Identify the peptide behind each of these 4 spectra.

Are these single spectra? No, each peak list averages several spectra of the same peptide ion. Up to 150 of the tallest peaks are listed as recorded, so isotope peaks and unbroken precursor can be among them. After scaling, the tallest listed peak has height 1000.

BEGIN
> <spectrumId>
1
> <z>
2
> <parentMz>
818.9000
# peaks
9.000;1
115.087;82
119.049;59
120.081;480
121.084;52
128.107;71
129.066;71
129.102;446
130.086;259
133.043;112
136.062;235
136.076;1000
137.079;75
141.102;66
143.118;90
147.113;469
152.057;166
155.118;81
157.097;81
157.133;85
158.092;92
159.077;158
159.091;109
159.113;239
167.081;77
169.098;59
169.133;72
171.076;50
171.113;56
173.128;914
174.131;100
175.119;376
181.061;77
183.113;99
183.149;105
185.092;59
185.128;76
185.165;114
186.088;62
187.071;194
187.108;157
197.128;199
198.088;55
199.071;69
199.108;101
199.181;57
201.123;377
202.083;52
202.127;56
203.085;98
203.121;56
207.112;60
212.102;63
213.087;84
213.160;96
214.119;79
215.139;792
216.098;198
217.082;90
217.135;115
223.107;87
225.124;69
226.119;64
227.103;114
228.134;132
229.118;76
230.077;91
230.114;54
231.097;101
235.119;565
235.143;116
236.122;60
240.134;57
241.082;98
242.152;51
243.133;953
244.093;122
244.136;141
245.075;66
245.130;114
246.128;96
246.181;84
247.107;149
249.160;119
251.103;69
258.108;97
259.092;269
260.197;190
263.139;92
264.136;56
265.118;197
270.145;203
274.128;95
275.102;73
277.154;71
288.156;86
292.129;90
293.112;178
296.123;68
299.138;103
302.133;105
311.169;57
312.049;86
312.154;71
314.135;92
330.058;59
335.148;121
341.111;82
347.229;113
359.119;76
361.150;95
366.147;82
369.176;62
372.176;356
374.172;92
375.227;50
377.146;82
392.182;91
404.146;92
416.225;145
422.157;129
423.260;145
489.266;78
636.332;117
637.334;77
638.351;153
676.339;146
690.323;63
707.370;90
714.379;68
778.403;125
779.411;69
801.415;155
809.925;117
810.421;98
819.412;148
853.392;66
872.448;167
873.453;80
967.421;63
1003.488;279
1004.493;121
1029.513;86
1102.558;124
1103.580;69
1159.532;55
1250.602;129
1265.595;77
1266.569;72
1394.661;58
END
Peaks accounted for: y1-H2O (129.10) | y1-NH3 (130.09) | imm(Y) (136.08) | imm(Y) isotope (137.08) | y1 (147.11) | a2 (215.14) | b2-H2O (225.12) | b2 (243.13) | b2 isotope (244.14) | y2 (260.20) | internal-MAY (366.15) | b3 (372.18) | internal-EYV-H2O (374.17) | internal-EYV (392.18) | internal-EEY-H2O (404.15) | internal-EEY (422.16) | y3 (423.26) | y5 (638.35) | y6 (801.42) | y7 (872.45) | y7 isotope (873.45) | y8 (1003.49) | y8 isotope (1004.49) | y9 (1102.56) | y11 (1394.66)
Top hit: IEEYVMAYSQYIK
ID confidence: very high
Modified residues: none
Elemental formula: C76H113N15O23S
Matched intensity: 32%

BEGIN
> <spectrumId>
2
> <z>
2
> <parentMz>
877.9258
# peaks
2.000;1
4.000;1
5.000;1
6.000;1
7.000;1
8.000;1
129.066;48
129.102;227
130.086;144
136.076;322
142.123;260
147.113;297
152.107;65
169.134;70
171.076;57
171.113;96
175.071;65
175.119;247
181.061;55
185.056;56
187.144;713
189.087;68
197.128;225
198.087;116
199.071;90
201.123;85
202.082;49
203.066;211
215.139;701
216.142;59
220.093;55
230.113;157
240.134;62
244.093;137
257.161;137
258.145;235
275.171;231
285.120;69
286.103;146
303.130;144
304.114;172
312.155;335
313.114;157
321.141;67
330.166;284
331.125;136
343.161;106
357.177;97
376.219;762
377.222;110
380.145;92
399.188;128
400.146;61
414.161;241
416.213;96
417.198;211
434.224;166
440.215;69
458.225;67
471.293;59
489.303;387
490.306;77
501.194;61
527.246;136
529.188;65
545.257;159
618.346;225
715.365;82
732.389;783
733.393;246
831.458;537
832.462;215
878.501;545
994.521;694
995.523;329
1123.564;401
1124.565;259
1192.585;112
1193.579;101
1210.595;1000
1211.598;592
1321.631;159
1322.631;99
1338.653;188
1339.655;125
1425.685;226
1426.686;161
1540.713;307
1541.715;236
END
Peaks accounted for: y1-H2O (129.10) | y1-NH3 (130.09) | imm(Y) (136.08) | y1 (147.11) | internal-DS-CO (175.07) | internal-DS-H2O (185.06) | a2 (187.14) | b2-H2O (197.13) | internal-DS (203.07) | b2 (215.14) | b2 isotope (216.14) | internal-TQ (230.11) | internal-NE (244.09) | y2-H2O (257.16) | y2-NH3 (258.15) | y2 (275.17) | internal-SQS-H2O (285.12) | internal-TDS-H2O (286.10) | internal-SQS (303.13) | internal-TDS (304.11) | b3-H2O (312.16) | internal-DSQ-H2O (313.11) | b3 (330.17) | internal-DSQ (331.13) | internal-VNE (343.16) | internal-NEL (357.18) | y3 (376.22) | y3 isotope (377.22) | internal-SEY (380.15) | b4-H2O (399.19) | b4 (417.20) | internal-NELT (458.23) | y4-H2O (471.29) | y4 (489.30) | y4 isotope (490.31) | b5-H2O (527.25) | b5 (545.26) | y5 (618.35) | y6-NH3 (715.37) | y6 (732.39) | y6 isotope (733.39) | y7 (831.46) | y7 isotope (832.46) | y8 (994.52) | y8 isotope (995.52) | y9 (1123.56) | y9 isotope (1124.57) | y10-H2O (1192.59) | y10-H2O isotope (1193.58) | y10 (1210.60) | y10 isotope (1211.60) | y11-NH3 (1321.63) | y11-NH3 isotope (1322.63) | y11 (1338.65) | y11 isotope (1339.66) | y12 (1425.69) | y12 isotope (1426.69) | y13 (1540.71) | y13 isotope (1541.72)
Top hit: ITDSQSEYVNELTQK
ID confidence: very high
Modified residues: none
Elemental formula: C74H119N19O30
Matched intensity: 84%
Organism: Escherichia coli

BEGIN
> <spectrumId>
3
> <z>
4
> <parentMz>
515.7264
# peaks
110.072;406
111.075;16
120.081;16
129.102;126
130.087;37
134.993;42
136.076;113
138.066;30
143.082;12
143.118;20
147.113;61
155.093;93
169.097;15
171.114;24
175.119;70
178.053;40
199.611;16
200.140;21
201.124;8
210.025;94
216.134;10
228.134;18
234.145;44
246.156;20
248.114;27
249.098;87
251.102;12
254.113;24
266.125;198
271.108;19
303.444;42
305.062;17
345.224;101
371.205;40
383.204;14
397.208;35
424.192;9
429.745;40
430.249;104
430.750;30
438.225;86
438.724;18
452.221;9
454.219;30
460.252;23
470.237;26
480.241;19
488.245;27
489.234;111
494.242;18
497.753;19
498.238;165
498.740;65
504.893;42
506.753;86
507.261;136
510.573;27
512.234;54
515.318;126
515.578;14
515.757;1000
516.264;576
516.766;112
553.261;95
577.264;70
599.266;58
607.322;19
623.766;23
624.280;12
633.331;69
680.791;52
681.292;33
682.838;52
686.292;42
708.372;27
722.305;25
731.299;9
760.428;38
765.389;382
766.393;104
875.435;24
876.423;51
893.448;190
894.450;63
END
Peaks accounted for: imm(H) (110.07) | imm(H) isotope (111.08) | y1-H2O (129.10) | y1-NH3 (130.09) | imm(Y) (136.08) | y1 (147.11) | b2-NH3 (169.10) | y2-H2O (216.13) | y2 (234.15) | y3 (397.21) | b5 (489.23) | y4 (512.23) | y5 (599.27) | b11(2+) (623.77) | b12(2+) (680.79) | b12(2+) isotope (681.29) | b13-H2O(2+) (722.31)
Top hit: KGDTSLYDHNDNTSDYSK
ID confidence: very high
Modified residues: none
Elemental formula: C85H126N24O36
Matched intensity: 19%

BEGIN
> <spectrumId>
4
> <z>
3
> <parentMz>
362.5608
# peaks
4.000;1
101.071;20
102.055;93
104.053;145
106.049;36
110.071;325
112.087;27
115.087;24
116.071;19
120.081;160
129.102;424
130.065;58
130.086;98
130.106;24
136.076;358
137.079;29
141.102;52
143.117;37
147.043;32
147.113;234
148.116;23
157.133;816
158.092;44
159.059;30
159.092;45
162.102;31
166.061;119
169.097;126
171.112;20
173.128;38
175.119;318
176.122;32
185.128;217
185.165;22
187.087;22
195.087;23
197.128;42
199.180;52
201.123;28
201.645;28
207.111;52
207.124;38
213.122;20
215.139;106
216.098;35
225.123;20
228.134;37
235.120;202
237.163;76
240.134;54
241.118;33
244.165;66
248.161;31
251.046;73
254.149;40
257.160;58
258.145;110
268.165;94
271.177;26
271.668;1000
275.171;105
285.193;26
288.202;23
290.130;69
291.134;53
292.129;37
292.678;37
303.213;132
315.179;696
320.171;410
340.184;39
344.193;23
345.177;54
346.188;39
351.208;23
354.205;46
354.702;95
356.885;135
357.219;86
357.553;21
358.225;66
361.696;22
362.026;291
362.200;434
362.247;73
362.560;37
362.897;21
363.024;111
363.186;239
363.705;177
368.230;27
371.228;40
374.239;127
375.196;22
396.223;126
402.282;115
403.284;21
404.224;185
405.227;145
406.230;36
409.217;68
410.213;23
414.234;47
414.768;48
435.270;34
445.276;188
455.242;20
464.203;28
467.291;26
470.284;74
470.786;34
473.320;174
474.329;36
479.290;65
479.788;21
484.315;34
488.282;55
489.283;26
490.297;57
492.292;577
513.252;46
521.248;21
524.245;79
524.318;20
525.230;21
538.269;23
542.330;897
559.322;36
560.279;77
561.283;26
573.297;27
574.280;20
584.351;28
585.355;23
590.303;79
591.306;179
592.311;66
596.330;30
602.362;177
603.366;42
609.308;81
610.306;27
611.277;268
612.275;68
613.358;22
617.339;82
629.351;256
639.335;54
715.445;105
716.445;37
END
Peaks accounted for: imm(E) (102.06) | imm(R-NH3) (112.09) | y1-NH3 (158.09) | y1 (175.12) | y1 isotope (176.12) | y3(2+) (201.65) | y4(2+) (237.16) | b2-H2O (240.13) | b2-NH3 (241.12) | b2 (258.15) | y5-H2O(2+) (292.68) | y2 (303.21) | b3-NH3 (354.21) | precursor-NH3(3+) (356.89) | precursor-NH3(3+) isotope (357.22) | precursor-NH3(3+) 2nd isotope (357.55) | precursor(3+) (362.56) | precursor(3+) isotope (362.90) | b3 (371.23) | y3 (402.28) | y3 isotope (403.28) | y7(2+) (414.77) | b4-NH3 (467.29) | y8-H2O(2+) (470.28) | y8-H2O(2+) isotope (470.79) | y4 (473.32) | y4 isotope (474.33) | y8(2+) (479.29) | y8(2+) isotope (479.79) | b4 (484.32) | y5-H2O (584.35) | a5 (585.36) | b5-NH3 (596.33) | y5 (602.36) | y5 isotope (603.37) | b5 (613.36) | y6 (715.45) | y6 isotope (716.45)
Top hit: KELLEAVKR
ID confidence: very high
Modified residues: none
Elemental formula: C48H88N14O14
Matched intensity: 16%

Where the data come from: Sample species: Escherichia coli. For these spectra the fragmentation method was HCD.